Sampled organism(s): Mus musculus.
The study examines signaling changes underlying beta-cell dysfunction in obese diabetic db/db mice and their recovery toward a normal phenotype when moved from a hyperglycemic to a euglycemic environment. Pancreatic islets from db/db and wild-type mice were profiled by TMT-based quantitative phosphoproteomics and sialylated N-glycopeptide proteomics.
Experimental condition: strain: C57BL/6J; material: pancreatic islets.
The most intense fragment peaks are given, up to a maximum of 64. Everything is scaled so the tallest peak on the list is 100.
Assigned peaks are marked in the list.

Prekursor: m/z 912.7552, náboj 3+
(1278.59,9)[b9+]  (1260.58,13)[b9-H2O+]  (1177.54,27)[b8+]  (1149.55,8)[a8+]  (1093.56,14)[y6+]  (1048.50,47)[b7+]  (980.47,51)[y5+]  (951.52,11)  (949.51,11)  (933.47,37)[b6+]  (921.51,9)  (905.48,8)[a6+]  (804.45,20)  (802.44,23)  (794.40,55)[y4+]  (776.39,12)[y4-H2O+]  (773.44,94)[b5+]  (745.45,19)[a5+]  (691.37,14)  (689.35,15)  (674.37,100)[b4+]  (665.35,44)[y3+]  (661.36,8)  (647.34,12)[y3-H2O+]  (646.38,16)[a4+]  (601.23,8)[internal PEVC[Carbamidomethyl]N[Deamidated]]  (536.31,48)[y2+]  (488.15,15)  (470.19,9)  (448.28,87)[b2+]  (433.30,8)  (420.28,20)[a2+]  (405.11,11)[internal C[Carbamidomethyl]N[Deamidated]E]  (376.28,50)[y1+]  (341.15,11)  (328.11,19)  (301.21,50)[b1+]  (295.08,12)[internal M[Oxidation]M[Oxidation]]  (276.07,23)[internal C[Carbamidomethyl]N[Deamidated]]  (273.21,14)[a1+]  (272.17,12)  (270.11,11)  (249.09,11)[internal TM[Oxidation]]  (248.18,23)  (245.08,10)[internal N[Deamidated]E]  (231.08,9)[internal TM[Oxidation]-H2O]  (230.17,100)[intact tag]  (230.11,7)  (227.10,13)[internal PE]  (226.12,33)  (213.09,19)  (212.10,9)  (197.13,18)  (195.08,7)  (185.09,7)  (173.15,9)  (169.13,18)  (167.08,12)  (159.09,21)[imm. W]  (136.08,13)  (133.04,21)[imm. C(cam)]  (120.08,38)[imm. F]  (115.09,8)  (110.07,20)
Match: [TMT6plex]-AFPEVC[Carbamidomethyl]N[Deamidated]ETM[Oxidation]M[Oxidation]ALWEEC[Carbamidomethyl]K[TMT6plex]
Chance of being right: 99%
PTMs: a TMT 6/10/11-plex tag on the N-terminus, carbamidomethylation on C6, deamidation on N7, oxidation on M10, oxidation on M11, carbamidomethylation on C17 and a TMT 6/10/11-plex tag on K18; Elemental formula: C112[13C]8H184N24[15N]2O38S4; Monoisotopic mass: 2735.2357 Da; Error: +3.0 ppm; Matched intensity: 74%; Cleavages seen: 14 of 17; Protein: Clusterin (Clu, Q06890); Organism: Mus musculus; Precursor neutral mass: 2735.244 Da; Order not fixed by the main ion series: P3-E4, M10-A12